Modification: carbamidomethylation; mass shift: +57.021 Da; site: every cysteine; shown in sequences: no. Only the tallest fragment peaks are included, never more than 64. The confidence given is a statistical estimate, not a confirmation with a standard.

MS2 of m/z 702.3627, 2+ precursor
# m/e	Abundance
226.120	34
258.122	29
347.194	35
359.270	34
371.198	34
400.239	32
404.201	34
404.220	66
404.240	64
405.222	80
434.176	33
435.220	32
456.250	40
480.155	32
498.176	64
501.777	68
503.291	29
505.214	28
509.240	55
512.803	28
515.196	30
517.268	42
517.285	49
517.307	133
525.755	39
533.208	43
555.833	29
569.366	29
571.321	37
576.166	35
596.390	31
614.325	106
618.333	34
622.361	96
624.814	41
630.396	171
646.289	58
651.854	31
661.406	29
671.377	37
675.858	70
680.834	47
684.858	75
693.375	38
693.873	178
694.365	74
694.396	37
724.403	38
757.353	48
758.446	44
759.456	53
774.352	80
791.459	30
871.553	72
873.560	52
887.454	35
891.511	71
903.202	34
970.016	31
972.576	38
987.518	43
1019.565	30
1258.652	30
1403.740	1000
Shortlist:
#1 CPSSTLQILGAEK 90%
PTMs: only the fixed ones
Monoisotopic mass: 1402.7126 Da
Intensity explained: 44%
Bonds covered: 8 of 12
Explained peaks: y3 (347.194); y4 (404.220); y5 (517.307); y6 (630.396); y7 (758.446); y9 (972.576); y12++ (622.361); b5 (533.208); b6 (646.289); b7 (774.352); b5-H2O (515.196); a5 (505.214); parent-H2O++ (693.375); parent (1403.740)

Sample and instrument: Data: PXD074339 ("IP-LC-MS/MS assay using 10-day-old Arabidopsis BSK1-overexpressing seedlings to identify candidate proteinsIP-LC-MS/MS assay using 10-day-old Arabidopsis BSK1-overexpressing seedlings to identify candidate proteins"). Biological source: Arabidopsis thaliana. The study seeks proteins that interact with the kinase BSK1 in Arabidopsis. Conditions of this sample: material: seedlings; time: 10 days; extract: anti-GFP immunoprecipitation. Digest: trypsin. MS/MS on timsTOF Pro, fragmentation by CID.